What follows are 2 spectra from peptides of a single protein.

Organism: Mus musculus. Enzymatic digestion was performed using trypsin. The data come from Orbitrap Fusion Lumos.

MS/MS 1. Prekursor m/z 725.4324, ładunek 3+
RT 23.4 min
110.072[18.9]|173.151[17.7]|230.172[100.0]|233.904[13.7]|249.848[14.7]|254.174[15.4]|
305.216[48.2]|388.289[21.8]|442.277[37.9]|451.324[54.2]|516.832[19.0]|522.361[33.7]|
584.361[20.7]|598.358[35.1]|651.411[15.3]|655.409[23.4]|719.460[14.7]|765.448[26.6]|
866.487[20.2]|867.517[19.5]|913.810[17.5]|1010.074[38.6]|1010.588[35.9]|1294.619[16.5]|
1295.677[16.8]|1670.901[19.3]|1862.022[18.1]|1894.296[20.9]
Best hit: [TMTpro]-HK[TMTpro]GTYLTNEAK[TMTpro]
P(correct): 99%
Ions assigned: imm(H) (110.072), cleaved tag (305.216), b1 (442.277), y1 (451.324), b4++ (516.832), y2 (522.361), b5++ (598.358), y3 (651.411), y4 (765.448), y5 (866.487)

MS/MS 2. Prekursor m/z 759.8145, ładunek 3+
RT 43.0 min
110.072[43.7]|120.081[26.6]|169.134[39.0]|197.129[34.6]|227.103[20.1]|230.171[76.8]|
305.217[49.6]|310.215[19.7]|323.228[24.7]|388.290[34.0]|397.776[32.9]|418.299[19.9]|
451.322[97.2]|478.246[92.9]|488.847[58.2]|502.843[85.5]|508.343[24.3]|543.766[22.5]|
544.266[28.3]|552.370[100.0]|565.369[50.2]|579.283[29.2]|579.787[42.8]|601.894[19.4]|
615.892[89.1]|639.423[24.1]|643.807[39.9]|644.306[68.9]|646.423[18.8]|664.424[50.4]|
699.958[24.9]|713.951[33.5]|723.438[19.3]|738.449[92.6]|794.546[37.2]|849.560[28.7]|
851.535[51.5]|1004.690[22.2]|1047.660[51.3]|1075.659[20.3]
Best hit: [TMTpro]-GK[TMTpro]PLPEPVLWTK[TMTpro]
P(correct): 99%
Ions assigned: PV-CO internal (169.134), PV internal (197.129), PE internal (227.103), cleaved tag (305.217), PVL internal (310.215), b2++ (397.776), y1 (451.322), b4++ (502.843), y2 (552.370), b6++ (615.892), b7++ (664.424), b8++ (713.951), y3 (738.449), b2 (794.546), y4 (851.535), b4 (1004.690), y6 (1047.660)

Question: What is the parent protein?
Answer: Cell adhesion molecule 2 (Cadm2, Q8BLQ9).

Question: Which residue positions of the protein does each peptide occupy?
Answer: GKPLPEPVLWTK (252-263), HKGTYLTNEAK (395-405).

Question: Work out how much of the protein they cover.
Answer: The peptides include 23 of the 435 residues of the protein (5%).